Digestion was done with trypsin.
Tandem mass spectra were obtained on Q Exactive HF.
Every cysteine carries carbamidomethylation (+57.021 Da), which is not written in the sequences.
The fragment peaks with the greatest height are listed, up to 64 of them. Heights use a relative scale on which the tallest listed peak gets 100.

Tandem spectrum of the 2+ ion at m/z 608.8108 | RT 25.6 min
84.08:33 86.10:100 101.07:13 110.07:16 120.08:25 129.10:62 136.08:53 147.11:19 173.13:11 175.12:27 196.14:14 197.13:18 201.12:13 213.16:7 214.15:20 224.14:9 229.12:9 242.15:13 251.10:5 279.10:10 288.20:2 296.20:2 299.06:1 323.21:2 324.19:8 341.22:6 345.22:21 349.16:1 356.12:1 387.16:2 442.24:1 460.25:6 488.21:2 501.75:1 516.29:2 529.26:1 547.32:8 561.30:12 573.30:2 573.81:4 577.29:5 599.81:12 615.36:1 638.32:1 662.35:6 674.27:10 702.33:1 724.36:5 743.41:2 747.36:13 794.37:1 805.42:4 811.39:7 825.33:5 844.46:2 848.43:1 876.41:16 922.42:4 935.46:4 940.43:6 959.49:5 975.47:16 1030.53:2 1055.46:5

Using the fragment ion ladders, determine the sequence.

Given a precursor m/z of 608.8108 and a charge of 2+, the neutral mass equals 1215.607 Da.

y-ion series, C-terminus onward, starting at 19.018 (water plus a proton):
y1 175.12: +156.10 = R
y2 288.20: +113.08 = L/I
y3 345.22: +57.02 = G
y4 460.25: +115.03 = a gap consistent with D
y5 561.30: +101.05 = T
y(n) 747.36: +186.06 = a gap that may be W, or A + D, or E + G (this step gives no order)
y(n) 876.41: +129.05 = E
y(n) 975.47: +99.06 = V
Step from the last y ion to MH+: 241.14 = a gap that may be L/I + Q (this step gives no order)

The b series is read from the N-terminus and starts from a proton (1.007):
b2 242.15: +241.14 = a gap that may be L/I + Q (this step gives no order)
b3 341.22: +99.07 = V

What the steps support is (241.14 Da)VE(186.06 Da)T(115.03 Da)GLR; they leave the rest open. Read L as L or I.

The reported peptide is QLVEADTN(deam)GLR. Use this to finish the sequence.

QL accounts for the 241.14 gap (calc. 241.143).
AD accounts for the 186.06 gap (calc. 186.064).
N(deam) accounts for the 115.03 gap (calc. 115.027).
Whole peptide: calculated 1215.610 Da, measured 1215.607.

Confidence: very high
Ions assigned:
86.10: imm. L/I
101.07: a1+
175.12: y1+
201.12: internal VE-CO
213.16: internal LV
214.15: a2+
224.14: b2-H2O+
229.12: internal VE
242.15: b2+
288.20: y2+
323.21: b3-H2O+
324.19: b3-NH3+
341.22: b3+
345.22: y3+
442.24: y4-H2O+
460.25: y4+
561.30: y5+
599.81: p-H2O++
638.32: b6-H2O+
747.36: y7+
876.41: y8+
975.47: y9+